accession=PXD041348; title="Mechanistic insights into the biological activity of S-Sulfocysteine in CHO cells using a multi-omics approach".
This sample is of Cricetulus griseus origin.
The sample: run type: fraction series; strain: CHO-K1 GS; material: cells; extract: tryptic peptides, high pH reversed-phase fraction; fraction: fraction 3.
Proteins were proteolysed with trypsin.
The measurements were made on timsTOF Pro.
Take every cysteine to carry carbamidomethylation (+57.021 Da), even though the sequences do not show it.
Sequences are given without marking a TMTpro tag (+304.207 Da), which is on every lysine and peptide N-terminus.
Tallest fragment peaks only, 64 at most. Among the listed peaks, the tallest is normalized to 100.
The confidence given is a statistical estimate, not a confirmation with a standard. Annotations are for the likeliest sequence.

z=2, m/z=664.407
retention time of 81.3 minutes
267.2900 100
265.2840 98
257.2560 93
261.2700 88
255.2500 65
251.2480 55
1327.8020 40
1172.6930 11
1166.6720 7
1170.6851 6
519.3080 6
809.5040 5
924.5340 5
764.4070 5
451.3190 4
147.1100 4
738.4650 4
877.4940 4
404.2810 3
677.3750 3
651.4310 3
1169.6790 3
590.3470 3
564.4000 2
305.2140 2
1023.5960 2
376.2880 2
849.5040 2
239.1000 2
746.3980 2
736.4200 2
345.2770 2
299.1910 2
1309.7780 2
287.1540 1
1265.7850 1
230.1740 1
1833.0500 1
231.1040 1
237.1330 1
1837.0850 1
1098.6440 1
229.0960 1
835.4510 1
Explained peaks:
451.3190  y1+ +K
564.4000  y2+ +L
651.4310  y3+ +S
738.4650  y4+ +S
809.5040  y5+ +A
924.5340  y6+ +D
404.2810  b1+ +V
519.3080  b2+ +D
590.3470  b3+ +A
677.3750  b4+ +S
764.4070  b5+ +S
877.4940  b6+ +L
746.3980  b5-H2O+
376.2880  a1+
1327.8020  prec+
305.2140  intact tag
Interpretation: VDASSLK
Confidence: highly likely
Elemental formula: C46[13C]14H104N10[15N]4O18 | Monoisotopic mass: 1326.8004 Da | Intensity explained: 14% | Cleavages seen: 6 of 6 | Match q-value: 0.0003 | Measured neutral mass: 1326.799 Da